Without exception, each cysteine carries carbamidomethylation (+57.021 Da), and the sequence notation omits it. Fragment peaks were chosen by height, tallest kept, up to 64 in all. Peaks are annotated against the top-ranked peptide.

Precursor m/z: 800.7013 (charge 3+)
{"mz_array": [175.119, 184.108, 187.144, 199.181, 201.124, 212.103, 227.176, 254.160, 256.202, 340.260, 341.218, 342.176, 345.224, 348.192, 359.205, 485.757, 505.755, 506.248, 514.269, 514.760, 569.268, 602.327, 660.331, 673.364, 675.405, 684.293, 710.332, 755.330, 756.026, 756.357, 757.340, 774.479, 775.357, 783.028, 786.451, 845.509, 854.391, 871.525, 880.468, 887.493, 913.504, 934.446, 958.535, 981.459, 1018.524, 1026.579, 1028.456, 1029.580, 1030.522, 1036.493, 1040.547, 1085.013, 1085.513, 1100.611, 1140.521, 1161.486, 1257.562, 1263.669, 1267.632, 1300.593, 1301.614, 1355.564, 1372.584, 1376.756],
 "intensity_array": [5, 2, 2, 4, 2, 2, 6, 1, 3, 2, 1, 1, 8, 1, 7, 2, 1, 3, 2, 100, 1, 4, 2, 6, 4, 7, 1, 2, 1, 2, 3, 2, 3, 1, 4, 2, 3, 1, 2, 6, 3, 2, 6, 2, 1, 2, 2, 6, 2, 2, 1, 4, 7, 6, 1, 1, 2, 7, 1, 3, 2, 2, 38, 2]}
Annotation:
* 175.119 = y1 +R
* 345.224 = y3 +AV
* 660.331 = y6 +AED
* 775.357 = y7 +D
* 514.760 = y9++ +PR
* 710.332 = y12++ +FED
* 212.103 = b2 +NP
* 981.459 = b9
* 1257.562 = b11 +FE
* 1372.584 = b12 +D
* 1028.456 = b18++
* 757.340 = y7-H2O
* 505.755 = y9-H2O++
* 506.248 = y9-NH3++
* 1355.564 = b12-NH3
* 184.108 = a2
* 254.160 = PR internal
* 569.268 = PRDAE internal
* 684.293 = PRDAED internal
Sequence: NPPGFAFVEFEDPRDAEDAVR and a sodium ion in place of a proton (+21.982 Da), position not fixed by the fragments [uncertain, 40%]; or none of these [uncertain, 60%]

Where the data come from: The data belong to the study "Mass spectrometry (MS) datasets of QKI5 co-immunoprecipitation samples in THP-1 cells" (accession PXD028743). Sample source (organism): Homo sapiens. Conditions of this sample: strain: THP-1; material: nuclear lysate; treatment: anti-QKI5 immunoprecipitation. Peptides were generated by digestion with trypsin. Instrument: Q Exactive; fragmentation: HCD.